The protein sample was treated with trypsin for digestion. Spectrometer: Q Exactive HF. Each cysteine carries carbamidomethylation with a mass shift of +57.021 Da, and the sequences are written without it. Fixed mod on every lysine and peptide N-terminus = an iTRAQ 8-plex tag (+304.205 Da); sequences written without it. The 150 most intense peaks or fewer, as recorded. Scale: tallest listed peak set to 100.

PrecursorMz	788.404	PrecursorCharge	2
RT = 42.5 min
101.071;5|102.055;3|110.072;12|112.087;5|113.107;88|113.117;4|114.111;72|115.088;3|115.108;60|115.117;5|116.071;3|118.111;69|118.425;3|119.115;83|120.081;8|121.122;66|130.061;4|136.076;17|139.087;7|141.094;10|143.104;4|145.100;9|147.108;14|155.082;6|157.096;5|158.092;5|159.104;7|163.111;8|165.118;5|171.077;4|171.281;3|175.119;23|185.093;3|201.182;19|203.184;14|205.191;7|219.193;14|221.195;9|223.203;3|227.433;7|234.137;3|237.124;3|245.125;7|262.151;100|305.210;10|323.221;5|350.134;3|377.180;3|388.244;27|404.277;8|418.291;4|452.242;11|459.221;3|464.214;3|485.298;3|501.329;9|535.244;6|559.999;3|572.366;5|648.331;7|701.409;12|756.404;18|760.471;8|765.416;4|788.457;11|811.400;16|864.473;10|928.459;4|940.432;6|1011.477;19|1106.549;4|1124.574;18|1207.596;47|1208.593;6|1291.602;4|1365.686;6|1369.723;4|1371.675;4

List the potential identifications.
M(ox)LAEYLASDSR
How sure: 99%

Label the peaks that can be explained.
102.055,immonium E
112.087,immonium R-NH3
113.107,tag reporter
113.117,tag reporter
114.111,tag reporter
115.108,tag reporter
115.117,tag reporter
118.111,tag reporter
119.115,tag reporter
121.122,tag reporter
136.076,immonium Y
158.092,y1-NH3
175.119,y1
245.125,y2-NH3
262.151,y2
377.180,y3
452.242,b1
464.214,y4
535.244,y5
648.331,y6
756.404,precursor-CH4SO++
765.416,b4
811.400,y7
864.473,b5-CH4SO
928.459,b5
940.432,y8
1011.477,y9
1106.549,y10-H2O
1124.574,y10

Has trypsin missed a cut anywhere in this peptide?
Count: 0.

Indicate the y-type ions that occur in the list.
y1, y2, y3, y4, y5, y6, y7, y8, y9 and y10.